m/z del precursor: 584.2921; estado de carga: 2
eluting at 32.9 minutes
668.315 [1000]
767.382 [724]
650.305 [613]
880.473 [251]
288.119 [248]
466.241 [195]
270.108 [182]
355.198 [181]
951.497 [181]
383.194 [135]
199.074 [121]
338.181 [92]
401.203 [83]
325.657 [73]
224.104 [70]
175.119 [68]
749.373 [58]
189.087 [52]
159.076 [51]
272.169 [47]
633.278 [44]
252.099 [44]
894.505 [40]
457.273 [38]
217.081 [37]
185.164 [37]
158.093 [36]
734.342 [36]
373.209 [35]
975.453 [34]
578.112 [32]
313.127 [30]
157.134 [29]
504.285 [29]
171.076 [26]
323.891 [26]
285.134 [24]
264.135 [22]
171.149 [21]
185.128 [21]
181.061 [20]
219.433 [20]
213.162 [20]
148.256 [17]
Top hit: ESALVW(ox)QYR
Conf.: fairly high
Calculated mass: 1166.5720 Da | Share of listed intensity explained: 83% | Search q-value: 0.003 | From protein: Probable alpha,alpha-trehalose-phosphate synthase [UDP-forming] 7 (TPS7, Q9LMI0) | Organism: Arabidopsis thaliana | Precursor neutral mass: 1166.570 Da
Labelled peaks: y4 (668.32), y5 (767.38), y4-H2O (650.31), y6 (880.47), b3 (288.12), y3 (466.24), b3-H2O (270.11), y7 (951.50), b4-H2O (383.19), b2-H2O (199.07), y2 (338.18), b4 (401.20), y1 (175.12), a2 (189.09), internal SA (159.08), b2 (217.08), internal LV-CO (185.16), y1-NH3 (158.09), a4 (373.21), b8-H2O (975.45), internal AL-CO (157.13), internal AL (185.13), internal LV (213.16)

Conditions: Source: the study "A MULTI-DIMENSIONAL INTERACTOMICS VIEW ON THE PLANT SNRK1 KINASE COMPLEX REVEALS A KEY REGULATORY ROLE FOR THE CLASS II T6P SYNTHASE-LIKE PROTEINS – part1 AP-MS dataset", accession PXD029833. Species of origin: Arabidopsis thaliana. The peptides come from proteins digested with trypsin.